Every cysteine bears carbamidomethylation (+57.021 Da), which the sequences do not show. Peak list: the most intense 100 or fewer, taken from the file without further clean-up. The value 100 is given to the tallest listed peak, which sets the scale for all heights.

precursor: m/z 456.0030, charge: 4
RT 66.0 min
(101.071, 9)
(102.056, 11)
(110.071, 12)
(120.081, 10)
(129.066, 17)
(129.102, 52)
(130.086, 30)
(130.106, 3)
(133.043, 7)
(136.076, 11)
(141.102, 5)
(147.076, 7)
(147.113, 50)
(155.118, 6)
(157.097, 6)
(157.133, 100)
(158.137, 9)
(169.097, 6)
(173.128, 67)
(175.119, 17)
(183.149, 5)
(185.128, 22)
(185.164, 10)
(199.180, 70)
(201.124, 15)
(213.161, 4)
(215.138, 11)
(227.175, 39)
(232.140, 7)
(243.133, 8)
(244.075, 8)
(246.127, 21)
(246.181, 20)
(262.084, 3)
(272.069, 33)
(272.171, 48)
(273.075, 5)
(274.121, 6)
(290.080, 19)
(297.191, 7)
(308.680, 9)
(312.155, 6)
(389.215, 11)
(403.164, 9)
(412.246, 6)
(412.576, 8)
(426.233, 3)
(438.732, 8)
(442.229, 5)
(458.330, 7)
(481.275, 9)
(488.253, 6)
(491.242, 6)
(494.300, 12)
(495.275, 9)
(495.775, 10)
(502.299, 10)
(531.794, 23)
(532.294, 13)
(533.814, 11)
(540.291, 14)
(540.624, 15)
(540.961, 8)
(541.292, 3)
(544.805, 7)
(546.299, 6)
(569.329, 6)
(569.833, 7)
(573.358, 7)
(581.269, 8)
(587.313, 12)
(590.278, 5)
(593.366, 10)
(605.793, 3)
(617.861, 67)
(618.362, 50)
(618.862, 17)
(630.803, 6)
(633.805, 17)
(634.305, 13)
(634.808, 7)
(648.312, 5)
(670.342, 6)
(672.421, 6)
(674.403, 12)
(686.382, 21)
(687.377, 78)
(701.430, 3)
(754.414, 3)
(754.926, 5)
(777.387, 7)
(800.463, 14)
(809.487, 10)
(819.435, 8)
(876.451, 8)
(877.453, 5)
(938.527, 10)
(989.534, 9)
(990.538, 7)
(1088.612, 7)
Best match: ALECLPAKEHVDVIVK (0.99)
Calculated mass: 1819.9866 Da | Error: -2.0 ppm | Matched intensity: 38% | Cleavages seen: 14 of 15 | Protein match: Protein RRP5 homolog (Pdcd11, Q6NS46) | Position in protein: 1742-1757 | Protein's organism: Mus musculus | Residues whose order the peaks leave open: A1-L2
Peak labels:
147.113,y1 +K
246.181,y2 +V
458.330,y4 +VI
573.358,y5 +D
672.421,y6 +V
809.487,y7 +H
938.527,y8 +E
533.814,y9++ +K
569.329,y10++ +A
617.861,y11++ +P
412.246,y11+++
674.403,y12++ +L
754.414,y13++ +C
546.299,y14+++ +E
185.128,b2 +AL
488.253,b13+++
129.102,y1-H2O
130.086,y1-NH3
157.133,a2
297.191,PAK internal
403.164,LEC internal
426.233,PAKE internal
102.056,immonium E
110.071,immonium H
133.043,immonium C(cam)
130.106,y1-H2O M+1
158.137,a2 M+1
569.833,y10++ M+1
618.362,y11++ M+1
618.862,y11++ M+2

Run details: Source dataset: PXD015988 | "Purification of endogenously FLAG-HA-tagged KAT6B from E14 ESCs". Derived from Mus musculus. Conditions of this sample: strain: E14 embryonic stem cells; material: nuclear extract; genotype: endogenous N-terminal FLAG-HA-tagged Kat6b; treatment: FLAG affinity purification, bait KAT6B; extract: anti-FLAG pull-down eluate, in-gel trypsin digest. Digestion protease: trypsin. Instrument: Orbitrap Fusion Lumos, HCD.